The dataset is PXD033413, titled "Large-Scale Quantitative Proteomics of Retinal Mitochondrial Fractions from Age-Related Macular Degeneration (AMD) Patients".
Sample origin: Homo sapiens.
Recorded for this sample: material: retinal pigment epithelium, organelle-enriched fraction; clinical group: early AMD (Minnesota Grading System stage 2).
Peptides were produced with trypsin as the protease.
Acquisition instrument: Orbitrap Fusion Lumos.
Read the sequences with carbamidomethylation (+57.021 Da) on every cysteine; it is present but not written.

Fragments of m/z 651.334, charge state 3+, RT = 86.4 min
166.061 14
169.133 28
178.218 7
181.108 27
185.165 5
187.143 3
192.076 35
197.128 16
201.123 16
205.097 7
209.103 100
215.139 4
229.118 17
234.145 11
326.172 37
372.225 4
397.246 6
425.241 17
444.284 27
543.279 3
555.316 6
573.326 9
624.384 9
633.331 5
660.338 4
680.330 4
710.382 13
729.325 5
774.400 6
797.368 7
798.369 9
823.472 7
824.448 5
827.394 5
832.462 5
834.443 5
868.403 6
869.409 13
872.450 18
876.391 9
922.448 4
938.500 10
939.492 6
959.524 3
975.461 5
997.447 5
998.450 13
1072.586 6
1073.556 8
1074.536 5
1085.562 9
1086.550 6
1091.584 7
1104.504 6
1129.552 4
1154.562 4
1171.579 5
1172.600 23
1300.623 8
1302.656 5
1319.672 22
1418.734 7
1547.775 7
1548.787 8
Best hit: AHPVEVFSFDLHEPLSK, near certain
Calculated mass: 1950.9840 Da; Share of listed intensity explained: 65%; Bonds covered: 12 of 16; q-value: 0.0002; Protein: Endosomal/lysosomal proton channel TMEM175 (TMEM175, Q9BSA9); Protein positions: 242-258; Organism: Homo sapiens; Order not fixed by the main ion series: A1-H2, P3-V4, P14-L15, S16-K17
Identified fragments:
m/z 234.145: y2
m/z 444.284: y4
m/z 573.326: y5
m/z 710.382: y6
m/z 823.472: y7
m/z 938.500: y8
m/z 1085.562: y9
m/z 543.279: y9 2+
m/z 1172.600: y10
m/z 1319.672: y11
m/z 660.338: y11 2+
m/z 1418.734: y12
m/z 1547.775: y13
m/z 774.400: y13 2+
m/z 872.450: y15 2+
m/z 209.103: b2
m/z 633.331: b6
m/z 1129.552: b10
m/z 555.316: y5-H2O
m/z 1154.562: y10-H2O
m/z 1302.656: y11-NH3
m/z 181.108: a2
m/z 169.133: internal PV-CO
m/z 197.128: internal PV
m/z 201.123: internal LS
m/z 229.118: internal VE
m/z 326.172: internal PVE
m/z 425.241: internal PVEV
m/z 1548.787: y13 13C